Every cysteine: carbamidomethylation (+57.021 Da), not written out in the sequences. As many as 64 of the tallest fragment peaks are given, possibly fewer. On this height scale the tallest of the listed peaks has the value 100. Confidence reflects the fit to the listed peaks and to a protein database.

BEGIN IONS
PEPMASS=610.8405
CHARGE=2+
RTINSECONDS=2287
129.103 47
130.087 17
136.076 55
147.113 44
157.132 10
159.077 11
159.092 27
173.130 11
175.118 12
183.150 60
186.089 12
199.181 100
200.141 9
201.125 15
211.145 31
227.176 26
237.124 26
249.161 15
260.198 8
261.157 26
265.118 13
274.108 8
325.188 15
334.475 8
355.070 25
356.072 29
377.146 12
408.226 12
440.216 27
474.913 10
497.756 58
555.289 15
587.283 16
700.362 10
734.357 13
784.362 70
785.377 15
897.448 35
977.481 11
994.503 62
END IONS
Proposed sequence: LIPLNDFFNK [secure, 99%]
Modified residues: none
Formula: C59H89N13O15
Error: +5.2 ppm
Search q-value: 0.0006
Neutral mass: 1219.666 Da
Order taken from the database: N5-D6
Fragment assignments: 147.113 = y1, 261.157 = y2, 408.226 = y3, 555.289 = y4, 784.362 = y6, 897.448 = y7, 994.503 = y8, 497.756 = y8++, 227.176 = b2, 129.103 = y1-H2O, 130.087 = y1-NH3, 977.481 = y8-NH3, 199.181 = a2, 183.150 = internal IP-CO, 211.145 = internal IP, 325.188 = internal PLN, 377.146 = internal NDF, 440.216 = internal PLND, 587.283 = internal PLNDF, 734.357 = internal PLNDFF

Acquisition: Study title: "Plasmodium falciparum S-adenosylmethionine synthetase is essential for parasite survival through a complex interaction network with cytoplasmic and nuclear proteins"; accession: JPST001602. Experimental condition: organism: Plasmodium falciparum; strain: NF54; extract: streptavidin pull-down of biotinylated proteins; method: nanoLC-MS/MS Orbitrap Exploris 480 DDA positive mode. Proteolysis: trypsin. Ions fragmented via HCD.